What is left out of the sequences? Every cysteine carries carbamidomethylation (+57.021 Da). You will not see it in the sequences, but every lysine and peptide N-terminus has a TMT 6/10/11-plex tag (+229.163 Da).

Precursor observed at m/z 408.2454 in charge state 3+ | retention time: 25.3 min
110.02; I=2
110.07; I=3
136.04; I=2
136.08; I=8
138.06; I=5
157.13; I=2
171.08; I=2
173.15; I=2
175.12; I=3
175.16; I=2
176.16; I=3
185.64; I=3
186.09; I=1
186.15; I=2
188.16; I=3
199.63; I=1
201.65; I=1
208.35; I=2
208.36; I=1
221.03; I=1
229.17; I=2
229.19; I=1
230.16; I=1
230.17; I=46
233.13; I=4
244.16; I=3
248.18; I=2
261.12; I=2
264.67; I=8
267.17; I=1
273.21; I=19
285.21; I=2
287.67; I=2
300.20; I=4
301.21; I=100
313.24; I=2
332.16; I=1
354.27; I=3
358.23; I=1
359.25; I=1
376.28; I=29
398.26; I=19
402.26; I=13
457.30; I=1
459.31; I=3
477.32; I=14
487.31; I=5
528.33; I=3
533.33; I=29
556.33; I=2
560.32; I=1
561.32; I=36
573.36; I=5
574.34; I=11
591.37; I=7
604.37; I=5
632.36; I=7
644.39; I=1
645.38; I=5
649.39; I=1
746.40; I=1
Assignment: APYANTK [0.99]
Molecular formula: C50[13C]8H93N11[15N]2O15
Monoisotopic mass: 1221.7123 Da
Precursor error: +1.7 ppm
Matched intensity: 79%
Order not shown by the fragments: none
Fragment assignments:
- 136.08: Imm-Y
- 186.09: int(AN)
- 230.16: y2-18^2+
- 230.17: intact tag
- 233.13: int(PY-28)
- 261.12: int(PY)
- 273.21: a1
- 287.67: y3-17^2+
- 301.21: b1
- 332.16: int(PYA)
- 359.25: y1-17
- 376.28: y1
- 398.26: b2
- 459.31: y2-18
- 477.32: y2
- 533.33: a3
- 561.32: b3
- 573.36: y3-18
- 574.34: y3-17
- 591.37: y3
- 604.37: a4
- 632.36: b4
- 644.39: y4-18
- 645.38: y4-17
- 746.40: b5

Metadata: Source organism: Homo sapiens. Experimental condition: run type: fraction series; material: cells; fraction: 5. Digestion protease: trypsin. Run on Q Exactive HF, fragmented with HCD.